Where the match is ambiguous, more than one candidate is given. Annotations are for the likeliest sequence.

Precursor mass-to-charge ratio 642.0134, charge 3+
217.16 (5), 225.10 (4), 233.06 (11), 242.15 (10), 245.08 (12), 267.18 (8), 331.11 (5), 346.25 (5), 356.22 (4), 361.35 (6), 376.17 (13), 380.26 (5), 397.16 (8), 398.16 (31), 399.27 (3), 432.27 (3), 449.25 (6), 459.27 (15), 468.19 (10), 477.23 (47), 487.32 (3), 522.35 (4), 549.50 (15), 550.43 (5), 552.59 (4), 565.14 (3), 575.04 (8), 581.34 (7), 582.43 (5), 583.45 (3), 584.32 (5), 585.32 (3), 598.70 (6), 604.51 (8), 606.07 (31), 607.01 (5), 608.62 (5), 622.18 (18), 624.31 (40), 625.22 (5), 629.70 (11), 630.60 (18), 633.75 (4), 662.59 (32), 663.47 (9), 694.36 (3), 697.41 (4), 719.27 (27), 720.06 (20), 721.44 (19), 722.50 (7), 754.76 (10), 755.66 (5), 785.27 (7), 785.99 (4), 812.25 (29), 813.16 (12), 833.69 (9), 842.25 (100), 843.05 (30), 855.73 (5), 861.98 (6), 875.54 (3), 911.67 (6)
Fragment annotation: y14²⁺ 842.25 | y5 624.31 | y11²⁺ 662.59 | y10²⁺ 606.07 | y3-H2O 398.16 | b12²⁺ or y12²⁺ 719.27 | y6 721.44 | a4 459.27 | y9²⁺ 549.50 | b2 242.15 | b13²⁺ 754.76 | y15³⁺ 604.51 | y6 iso1 722.50 | y5 iso1 625.22 | b2-NH3 225.10 | b3 356.22 | b15²⁺ 875.54
Best candidate: LQNMNLINYVPHAQLR
Estimated confidence: near certain, 99%
Monoisotopic mass: 1923.0149 Da
Intensity explained: 47%
Bonds covered: 10 of 15
Source protein: Uncharacterized protein (Tb09.211.3000, Q38DK6)
Protein's organism: Trypanosoma brucei

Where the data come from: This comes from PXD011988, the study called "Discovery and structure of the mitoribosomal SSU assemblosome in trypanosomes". Sample organism: Trypanosoma brucei brucei TREU927. Conditions of this sample: strain: TREU927; material: affinity-purified mitoribosomal small subunit assembly intermediate. The peptides come from proteins digested with trypsin. Spectra from LTQ Orbitrap Elite. Low-resolution MS/MS; allow 0.5 m/z on fragment masses.